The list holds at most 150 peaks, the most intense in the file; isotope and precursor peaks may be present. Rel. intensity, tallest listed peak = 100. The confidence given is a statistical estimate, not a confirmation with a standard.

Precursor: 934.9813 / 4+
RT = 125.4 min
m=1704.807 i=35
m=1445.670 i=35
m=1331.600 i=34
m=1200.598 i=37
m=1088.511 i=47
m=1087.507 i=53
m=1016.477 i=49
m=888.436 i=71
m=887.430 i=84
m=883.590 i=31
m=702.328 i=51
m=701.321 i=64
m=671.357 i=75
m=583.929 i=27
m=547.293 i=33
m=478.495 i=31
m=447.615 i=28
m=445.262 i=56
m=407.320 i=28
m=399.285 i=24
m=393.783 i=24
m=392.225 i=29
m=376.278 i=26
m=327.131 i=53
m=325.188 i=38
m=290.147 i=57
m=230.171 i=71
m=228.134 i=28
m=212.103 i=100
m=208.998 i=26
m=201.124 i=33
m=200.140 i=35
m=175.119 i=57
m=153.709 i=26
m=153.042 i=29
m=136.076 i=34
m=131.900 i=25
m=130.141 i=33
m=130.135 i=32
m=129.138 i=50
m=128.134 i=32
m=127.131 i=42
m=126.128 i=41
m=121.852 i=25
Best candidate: [+229.1629]-NTPETDEALIDPNILSLNILSSGYVHPAQDDR
Match confidence: very likely
Runners-up: none close
PTMs: a TMT 6/10/11-plex tag on the N-terminus | Formula: C159[13C]4H259N42[15N]O57 | Calculated monoisotopic mass: 3735.8795 Da | Error: +4.4 ppm | Share of listed intensity explained: 74% | Backbone bonds with an ion: 10 of 31 | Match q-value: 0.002 | Order taken from the database: N1-T2, P3-E4, T5-D6, I10-L20, S21-H26, P27-D30
Interpreted peaks:
tag reporter 126.13
tag reporter 127.13
tag reporter 128.13
tag reporter 129.14
tag reporter 130.14
tag reporter 130.14
immonium Y 136.08
y1 175.12
int NI-CO 200.14
int LS 201.12
int PN 212.10
int NI 228.13
tag ion 230.17
y2 290.15
int PNI 325.19
int DPN 327.13
b2 445.26
b4 671.36
y6 701.32
y6 M+1 702.33
b6 887.43
b6 M+1 888.44
b7 1016.48
b8 1087.51
b8 M+1 1088.51
b9 1200.60
y12 1331.60

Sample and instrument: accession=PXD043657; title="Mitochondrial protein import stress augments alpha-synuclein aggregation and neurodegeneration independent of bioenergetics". The sample derives from Mus musculus. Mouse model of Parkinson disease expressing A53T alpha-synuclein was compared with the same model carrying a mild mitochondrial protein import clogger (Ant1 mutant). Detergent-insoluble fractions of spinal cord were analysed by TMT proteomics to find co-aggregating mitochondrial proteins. Conditions of this sample: material: spinal cord, Triton X-100 insoluble fraction; extract: 0.5% Triton X-100 insoluble fraction. Enzymatic digestion was performed using trypsin. What were the spectra measured on? Orbitrap Fusion Lumos.